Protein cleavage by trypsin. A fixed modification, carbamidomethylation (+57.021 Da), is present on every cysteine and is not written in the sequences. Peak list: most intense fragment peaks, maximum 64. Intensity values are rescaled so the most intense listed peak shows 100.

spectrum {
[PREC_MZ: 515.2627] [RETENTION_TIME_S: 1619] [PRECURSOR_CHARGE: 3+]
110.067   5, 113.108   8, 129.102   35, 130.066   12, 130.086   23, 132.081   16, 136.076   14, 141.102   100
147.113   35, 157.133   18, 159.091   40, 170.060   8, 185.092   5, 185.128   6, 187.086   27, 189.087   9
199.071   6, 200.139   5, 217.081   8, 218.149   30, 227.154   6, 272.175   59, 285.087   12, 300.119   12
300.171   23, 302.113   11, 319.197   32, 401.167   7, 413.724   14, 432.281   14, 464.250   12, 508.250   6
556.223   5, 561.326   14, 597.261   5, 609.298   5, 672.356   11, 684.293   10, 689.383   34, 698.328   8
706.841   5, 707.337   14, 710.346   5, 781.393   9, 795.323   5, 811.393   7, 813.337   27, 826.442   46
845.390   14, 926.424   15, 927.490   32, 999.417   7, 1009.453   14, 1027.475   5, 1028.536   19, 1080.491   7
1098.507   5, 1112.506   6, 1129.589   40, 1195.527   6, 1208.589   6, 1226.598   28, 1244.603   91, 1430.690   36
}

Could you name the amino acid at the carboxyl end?
Lysine, K.

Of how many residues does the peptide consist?
Length: 13 residues.

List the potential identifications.
LWDTTTHQEITAK
Estimated confidence: confident

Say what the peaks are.
129.102 -> y(1)-H2O, 130.086 -> y(1)-NH3, 147.113 -> y(1), 159.091 -> imm W, 189.087 -> internal DT-CO, 199.071 -> internal DT-H2O, 200.139 -> y(2)-H2O, 217.081 -> internal DT, 218.149 -> y(2), 272.175 -> a(2), 300.171 -> b(2), 302.113 -> internal WD, 319.197 -> y(3), 413.724 -> y(7)(2+), 432.281 -> y(4), 464.250 -> y(8)(2+), 508.250 -> internal HQEI, 561.326 -> y(5), 672.356 -> y(6)-NH3, 689.383 -> y(6), 706.841 -> y(12)-H2O(2+), 707.337 -> y(12)-NH3(2+), 826.442 -> y(7), 927.490 -> y(8), 1028.536 -> y(9), 1112.506 -> b(9), 1129.589 -> y(10), 1226.598 -> y(11)-H2O, 1244.603 -> y(11), 1430.690 -> y(12)